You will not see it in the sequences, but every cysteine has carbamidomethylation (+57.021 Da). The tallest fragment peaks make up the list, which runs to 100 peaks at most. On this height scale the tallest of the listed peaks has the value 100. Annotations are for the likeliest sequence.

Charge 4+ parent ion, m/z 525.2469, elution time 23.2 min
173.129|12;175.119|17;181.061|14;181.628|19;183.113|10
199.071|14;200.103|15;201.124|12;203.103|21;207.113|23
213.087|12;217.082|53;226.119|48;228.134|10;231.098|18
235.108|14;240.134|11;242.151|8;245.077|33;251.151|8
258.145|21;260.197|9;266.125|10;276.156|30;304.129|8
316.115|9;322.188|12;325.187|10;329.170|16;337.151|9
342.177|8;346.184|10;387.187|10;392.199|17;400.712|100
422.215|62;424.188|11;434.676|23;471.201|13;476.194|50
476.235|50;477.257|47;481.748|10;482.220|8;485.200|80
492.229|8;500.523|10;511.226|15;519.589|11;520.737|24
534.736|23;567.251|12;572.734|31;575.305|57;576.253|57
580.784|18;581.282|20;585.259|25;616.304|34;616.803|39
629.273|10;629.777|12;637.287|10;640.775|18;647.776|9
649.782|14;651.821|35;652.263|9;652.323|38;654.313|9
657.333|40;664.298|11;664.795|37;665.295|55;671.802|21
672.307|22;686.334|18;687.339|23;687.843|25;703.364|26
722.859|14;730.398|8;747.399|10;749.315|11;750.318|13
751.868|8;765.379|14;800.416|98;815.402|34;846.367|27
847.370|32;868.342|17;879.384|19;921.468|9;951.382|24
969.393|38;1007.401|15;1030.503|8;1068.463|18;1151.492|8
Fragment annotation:
276.156,y2
203.103,y3²⁺
476.235,y4
575.305,y5
703.364,y6
800.416,y7
400.712,y7²⁺
1030.503,y9
868.342,b8
434.676,b8²⁺
969.393,b9
485.200,b9²⁺
1068.463,b10
534.736,b10²⁺
585.259,b11²⁺
649.782,b12²⁺
258.145,y2-H2O
387.187,y3-H2O
686.334,y6-NH3
392.199,y7-NH3²⁺
879.384,y16-H2O²⁺
951.382,b9-H2O
476.194,b9-H2O²⁺
1151.492,b11-H2O
576.253,b11-H2O²⁺
640.775,b12-H2O²⁺
173.129,TV-CO internal
183.113,TV-H2O internal
199.071,DT-H2O internal
201.124,TV internal
213.087,TE-H2O internal
217.082,DT internal
226.119,PQ internal
228.134,QV internal
231.098,TE internal
245.077,EN[Deamidated] internal
325.187,PQV internal
654.313,PQVAEE internal
Rank 1: KGHEEN[Deamidated]GDTVTEPQVAEEK 0.90
Modifications: deamidation on N6; Formula: C86H136N24O37; Calculated mass: 2096.9498 Da; Mass error: +4.1 ppm; Bond coverage: 10 of 18; Neutral mass: 2096.958 Da; Residues the ladder does not order: K1-D8, E18-K19

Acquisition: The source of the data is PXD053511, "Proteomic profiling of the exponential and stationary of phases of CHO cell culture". The sample derives from Cricetulus griseus. Sample conditions: strain: CHO-K1GS (non-antibody producing); material: cell pellet; medium: CD FortiCHO with 4 mM L-glutamine; treatment: cycloheximide before harvest; dose: 100 µg/ml for 5 min; time: 96 h (exponential phase). The proteins were cleaved with trypsin. How were the spectra acquired? On Orbitrap Eclipse, using HCD.